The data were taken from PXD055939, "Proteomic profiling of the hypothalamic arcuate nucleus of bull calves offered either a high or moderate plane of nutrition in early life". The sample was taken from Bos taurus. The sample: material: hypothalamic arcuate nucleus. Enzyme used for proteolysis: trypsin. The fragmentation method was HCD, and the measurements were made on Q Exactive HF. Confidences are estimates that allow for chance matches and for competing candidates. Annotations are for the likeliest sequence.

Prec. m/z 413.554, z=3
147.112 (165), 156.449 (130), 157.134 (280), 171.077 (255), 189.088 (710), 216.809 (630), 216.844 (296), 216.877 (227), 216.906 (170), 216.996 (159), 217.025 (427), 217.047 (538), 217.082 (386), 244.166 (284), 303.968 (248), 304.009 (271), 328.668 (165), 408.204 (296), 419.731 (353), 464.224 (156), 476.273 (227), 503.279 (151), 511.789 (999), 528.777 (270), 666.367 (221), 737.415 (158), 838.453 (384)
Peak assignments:
- 147.11: y1
- 244.17: y2
- 666.37: y5
- 838.45: y7
- 419.73: y7^2
- 476.27: y8^2
- 511.79: y9^2
- 217.08: b2
- 503.28: y9-NH3^2
- 189.09: a2
Suggested sequence: SEAITAHREPK - near certain, 99%
Modifications: none | Elemental formula: C52H87N17O18 | Theoretical neutral mass: 1237.6415 Da | Share of listed intensity explained: 45% | Bond coverage: 6 of 10 | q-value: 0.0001 | Species: Bos taurus | Observed mass: 1237.640 Da | Stretches of unproven order: S1-E2, T5-A6, H7-E9